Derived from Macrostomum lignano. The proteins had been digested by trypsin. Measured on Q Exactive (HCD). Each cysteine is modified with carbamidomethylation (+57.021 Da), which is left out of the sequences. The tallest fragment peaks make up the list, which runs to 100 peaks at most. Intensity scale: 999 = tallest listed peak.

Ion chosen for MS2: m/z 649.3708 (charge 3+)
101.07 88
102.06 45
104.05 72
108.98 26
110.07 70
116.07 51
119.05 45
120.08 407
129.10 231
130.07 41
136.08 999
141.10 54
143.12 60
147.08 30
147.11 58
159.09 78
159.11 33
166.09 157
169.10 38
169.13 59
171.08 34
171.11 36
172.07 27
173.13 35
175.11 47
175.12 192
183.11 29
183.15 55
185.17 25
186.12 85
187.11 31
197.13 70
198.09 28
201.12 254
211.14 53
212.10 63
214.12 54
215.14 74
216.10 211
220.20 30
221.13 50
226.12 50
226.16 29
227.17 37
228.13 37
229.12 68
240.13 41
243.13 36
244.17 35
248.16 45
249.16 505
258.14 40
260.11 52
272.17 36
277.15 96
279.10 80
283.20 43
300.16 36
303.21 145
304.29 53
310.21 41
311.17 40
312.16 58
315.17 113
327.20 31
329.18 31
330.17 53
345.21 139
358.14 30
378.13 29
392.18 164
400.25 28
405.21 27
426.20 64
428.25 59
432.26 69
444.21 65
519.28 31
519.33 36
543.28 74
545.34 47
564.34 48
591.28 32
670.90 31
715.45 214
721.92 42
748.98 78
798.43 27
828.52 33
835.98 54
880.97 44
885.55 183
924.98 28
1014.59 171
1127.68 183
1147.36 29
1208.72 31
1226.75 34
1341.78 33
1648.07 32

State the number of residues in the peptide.
Number of residues: 17.

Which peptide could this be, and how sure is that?
#1 IYDITNVLEGIGLIEKR - 99%

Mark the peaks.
[(175.12, "y1"), (303.21, "y2"), (432.26, "y3"), (545.34, "y4"), (715.45, "y6"), (828.52, "y7"), (885.55, "y8"), (1014.59, "y9"), (1127.68, "y10"), (564.34, "y10²⁺"), (1226.75, "y11"), (670.90, "y12²⁺"), (277.15, "b2"), (392.18, "b3"), (249.16, "a2"), (228.13, "int GIG"), (300.16, "int LEG"), (311.17, "int ITN-H2O"), (312.16, "int DIT-H2O"), (315.17, "int TNV"), (327.20, "int NVL"), (329.18, "int ITN"), (330.17, "int DIT"), (428.25, "int ITNV"), (444.21, "int DITN"), (102.06, "imm E"), (136.08, "imm Y")]